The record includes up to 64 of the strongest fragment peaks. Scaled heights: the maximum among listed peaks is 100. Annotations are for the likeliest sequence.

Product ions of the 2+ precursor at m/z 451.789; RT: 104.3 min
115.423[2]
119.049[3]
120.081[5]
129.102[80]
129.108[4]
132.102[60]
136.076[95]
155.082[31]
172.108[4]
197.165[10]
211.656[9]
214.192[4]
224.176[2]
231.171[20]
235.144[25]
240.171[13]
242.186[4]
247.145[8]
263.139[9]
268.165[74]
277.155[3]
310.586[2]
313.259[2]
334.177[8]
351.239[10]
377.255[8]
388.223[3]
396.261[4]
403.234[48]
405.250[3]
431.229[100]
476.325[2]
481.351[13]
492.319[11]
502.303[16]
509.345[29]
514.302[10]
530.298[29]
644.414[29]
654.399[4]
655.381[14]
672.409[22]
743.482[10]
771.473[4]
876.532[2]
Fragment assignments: 132.102 is y1 +L; 231.171 is y2 +V; 242.186 is b2 +KI; 396.261 is b4 +PG; 509.345 is b5 +I; 672.409 is b6 +Y; 771.473 is b7 +V; 224.176 is b2-H2O; 492.319 is b5-NH3; 654.399 is b6-H2O; 655.381 is b6-NH3; 214.192 is a2; 481.351 is a5; 644.414 is a6; 743.482 is a7; 268.165 is int IPG; 334.177 is int GIY; 431.229 is int PGIY; 530.298 is int PGIYV; 136.076 is imm(Y)
Proposed sequence: KIPGIYVL (prob. 99%)
PTMs: none; Explained intensity: 63%; Cleavages seen: 5 of 7; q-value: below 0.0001; Taxon: Homo sapiens; Observed mass: 901.563 Da; Termini: one end was not made by the enzyme; Order taken from the database: K1-I2, P3-G4

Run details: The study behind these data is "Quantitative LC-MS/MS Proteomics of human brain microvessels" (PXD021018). This sample is of Homo sapiens origin. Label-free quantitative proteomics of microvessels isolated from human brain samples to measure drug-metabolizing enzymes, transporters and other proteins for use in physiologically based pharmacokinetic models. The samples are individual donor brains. The sample: material: brain microvessels; extract: tryptic peptides (FASP). Protein cleavage by trypsin. MS/MS on Q Exactive HF, fragmentation by HCD.